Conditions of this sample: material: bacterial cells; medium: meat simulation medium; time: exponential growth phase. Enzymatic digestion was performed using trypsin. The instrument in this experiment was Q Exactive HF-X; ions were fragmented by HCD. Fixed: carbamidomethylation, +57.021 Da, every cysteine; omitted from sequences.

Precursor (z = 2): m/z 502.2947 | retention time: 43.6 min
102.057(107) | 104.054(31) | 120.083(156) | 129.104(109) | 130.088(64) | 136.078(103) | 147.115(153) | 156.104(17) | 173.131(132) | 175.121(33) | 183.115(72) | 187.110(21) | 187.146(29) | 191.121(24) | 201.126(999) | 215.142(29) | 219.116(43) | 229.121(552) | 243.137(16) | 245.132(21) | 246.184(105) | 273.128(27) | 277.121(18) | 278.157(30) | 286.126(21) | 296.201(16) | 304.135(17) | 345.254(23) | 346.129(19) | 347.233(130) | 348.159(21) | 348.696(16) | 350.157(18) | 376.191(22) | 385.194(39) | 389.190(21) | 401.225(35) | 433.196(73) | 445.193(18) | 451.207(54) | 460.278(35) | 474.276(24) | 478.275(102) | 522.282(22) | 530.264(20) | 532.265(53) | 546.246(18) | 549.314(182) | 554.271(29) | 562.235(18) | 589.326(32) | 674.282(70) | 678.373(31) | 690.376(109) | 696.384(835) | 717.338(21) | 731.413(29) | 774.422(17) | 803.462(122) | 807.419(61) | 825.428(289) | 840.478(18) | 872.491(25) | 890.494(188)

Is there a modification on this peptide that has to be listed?
No reportable modification.

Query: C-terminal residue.
K, lysine.

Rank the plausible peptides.
ISLTEDVVK [confident]

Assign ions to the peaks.
y1 = 147.12; y2 = 246.18; y3 = 345.25; y4 = 460.28; y5 = 589.33; y6 = 690.38; y7 = 803.46; y8 = 890.49; b2 = 201.13; y1-H2O = 129.10; y1-NH3 = 130.09; y8-H2O = 872.49; b2-H2O = 183.12; b3-H2O = 296.20; a2 = 173.13; int. TED = 346.13; immonium E = 102.06

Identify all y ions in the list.
y1, y2, y3, y4, y5, y6, y7 and y8.

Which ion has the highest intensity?
The signal at m/z 201.126 is annotated b2: the first 2 residues (IS), charge 1+.